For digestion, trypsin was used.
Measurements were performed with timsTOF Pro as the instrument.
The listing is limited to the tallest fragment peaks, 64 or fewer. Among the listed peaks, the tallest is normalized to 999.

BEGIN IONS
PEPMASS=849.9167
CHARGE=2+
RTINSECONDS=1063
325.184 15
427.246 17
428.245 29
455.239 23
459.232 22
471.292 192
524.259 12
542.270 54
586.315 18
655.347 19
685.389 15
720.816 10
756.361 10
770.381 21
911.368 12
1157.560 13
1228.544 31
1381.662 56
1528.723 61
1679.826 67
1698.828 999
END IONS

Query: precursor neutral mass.
The expression (m/z − 1.00728) × 2 evaluates to 1697.819 Da.

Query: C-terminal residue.
Lysine (K).

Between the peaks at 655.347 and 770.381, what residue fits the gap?
The spacing of 115.034 matches aspartate (D), whose residue mass is 115.027.

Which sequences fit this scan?
1. GLFHSLDEDVDPNLK: almost certain, 99%

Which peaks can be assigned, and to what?
mz,ion
471.292,y4
586.315,y5
685.389,y6
1157.560,y10
1381.662,y12
1528.723,y13
455.239,b4
542.270,b5
655.347,b6
770.381,b7
1228.544,b11
756.361,y13-17^2+
524.259,b5-18
427.246,a4
1698.828,precursor
325.184,int. PNL

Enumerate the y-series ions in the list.
y4, y5, y6, y10, y12 and y13.